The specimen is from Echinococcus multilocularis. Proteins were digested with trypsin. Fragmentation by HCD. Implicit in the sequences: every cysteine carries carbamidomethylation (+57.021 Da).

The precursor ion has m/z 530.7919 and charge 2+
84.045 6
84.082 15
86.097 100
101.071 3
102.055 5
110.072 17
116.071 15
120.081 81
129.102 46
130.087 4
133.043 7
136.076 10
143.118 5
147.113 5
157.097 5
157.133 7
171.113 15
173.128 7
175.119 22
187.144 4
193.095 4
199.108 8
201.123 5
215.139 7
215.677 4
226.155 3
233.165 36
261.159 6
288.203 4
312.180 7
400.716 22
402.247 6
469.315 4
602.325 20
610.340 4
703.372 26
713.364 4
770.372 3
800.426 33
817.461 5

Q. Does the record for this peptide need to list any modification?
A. Modifications to report: none.

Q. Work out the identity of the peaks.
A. 84.05 imm E-H2O, 86.10 imm L/I, 102.06 imm E, 120.08 imm F, 171.11 internal PT-CO, 175.12 y1, 199.11 internal PT, 233.17 a2, 261.16 b2, 288.20 y2, 400.72 y7++, 402.25 y3, 602.33 y5, 703.37 y6, 800.43 y7

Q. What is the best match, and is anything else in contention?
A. IFPTAENIR
Reliability: 99%